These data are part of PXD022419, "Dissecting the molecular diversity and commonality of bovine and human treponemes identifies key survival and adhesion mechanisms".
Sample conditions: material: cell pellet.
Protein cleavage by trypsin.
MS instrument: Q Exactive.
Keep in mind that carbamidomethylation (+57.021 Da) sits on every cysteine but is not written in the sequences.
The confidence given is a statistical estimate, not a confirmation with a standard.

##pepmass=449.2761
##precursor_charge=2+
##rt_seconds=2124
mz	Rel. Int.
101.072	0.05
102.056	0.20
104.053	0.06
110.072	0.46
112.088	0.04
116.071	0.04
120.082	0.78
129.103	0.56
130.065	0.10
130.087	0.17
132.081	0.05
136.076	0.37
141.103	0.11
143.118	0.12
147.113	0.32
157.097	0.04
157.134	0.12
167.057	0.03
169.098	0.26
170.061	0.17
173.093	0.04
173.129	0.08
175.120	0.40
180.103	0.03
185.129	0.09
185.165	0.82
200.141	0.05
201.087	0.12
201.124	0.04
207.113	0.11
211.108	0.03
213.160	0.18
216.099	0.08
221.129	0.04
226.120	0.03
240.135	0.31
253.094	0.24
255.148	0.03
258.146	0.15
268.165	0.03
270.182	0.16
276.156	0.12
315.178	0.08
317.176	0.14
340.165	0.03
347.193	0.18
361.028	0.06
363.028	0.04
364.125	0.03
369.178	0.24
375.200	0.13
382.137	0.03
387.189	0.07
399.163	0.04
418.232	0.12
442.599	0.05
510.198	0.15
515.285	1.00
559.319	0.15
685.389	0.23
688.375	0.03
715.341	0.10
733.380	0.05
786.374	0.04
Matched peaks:
y1 +K	147.11
y2 +E	276.16
y3 +A	347.19
y4 +A	418.23
y5 +P	515.29
y5++	258.15
y7 +GI	685.39
b2 +LV	213.16
b3 +G	270.18
y1-H2O	129.10
y1-NH3	130.09
a2	185.17
internal-PAA	240.14
internal-GIP	268.17
internal-PAAE	369.18
immonium E	102.06
Assignment: LVGIPAAEK
Certainty: very strong
Modifications: none
Molecular formula: C41H72N10O12
Calculated monoisotopic mass: 896.5331 Da
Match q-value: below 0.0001
Observed mass: 896.538 Da
Probable co-eluting peptide: HDEQFEALAER [z=3] - y1 175.12, b2 253.09, y3 375.20, b3 382.14, b4 510.20, y5 559.32